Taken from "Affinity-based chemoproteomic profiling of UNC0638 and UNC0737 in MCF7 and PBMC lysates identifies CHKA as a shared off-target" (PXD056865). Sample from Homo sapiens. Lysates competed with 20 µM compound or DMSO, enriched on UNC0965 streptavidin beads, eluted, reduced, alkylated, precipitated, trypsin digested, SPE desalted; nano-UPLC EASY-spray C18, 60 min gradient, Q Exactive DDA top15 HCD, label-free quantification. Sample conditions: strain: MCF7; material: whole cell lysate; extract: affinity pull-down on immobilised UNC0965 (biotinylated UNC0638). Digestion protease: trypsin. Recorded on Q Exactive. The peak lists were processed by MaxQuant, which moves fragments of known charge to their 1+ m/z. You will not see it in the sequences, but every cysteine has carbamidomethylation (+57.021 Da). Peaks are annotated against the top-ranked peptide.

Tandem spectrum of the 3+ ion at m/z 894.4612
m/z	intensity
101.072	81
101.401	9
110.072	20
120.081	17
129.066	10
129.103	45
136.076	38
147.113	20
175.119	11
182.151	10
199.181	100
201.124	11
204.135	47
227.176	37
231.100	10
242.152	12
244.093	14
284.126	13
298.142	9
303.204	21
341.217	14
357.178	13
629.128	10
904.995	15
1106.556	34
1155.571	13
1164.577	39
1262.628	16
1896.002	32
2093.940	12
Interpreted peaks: 199.18 is a2 | 101.07 is Imm-Q | 204.14 is y2 | 129.10 is y1-H2O | 227.18 is b2 | 1106.56 is y21^2 | 1896.00 is y18 | 303.20 is y3 | 147.11 is y1 | 905.00 is y17^2 | 244.09 is internal QD | 284.13 is internal EPG | 1155.57 is y22-NH3^2 | 357.18 is internal LQD | 242.15 is internal LQ | 201.12 is internal SL
Peptide: ILQDSNDSPLAEREPGEVIDSLVGK, probability 90%
PTMs: none; Chemical formula: C114H189N31O43; Calculated monoisotopic mass: 2680.3556 Da; Matched intensity: 69%; Cleavages seen: 7 of 24; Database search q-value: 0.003; Taxon: Homo sapiens; Neutral mass: 2680.362 Da; Order taken from the database: Q3-D4, S5-D7, P9-L22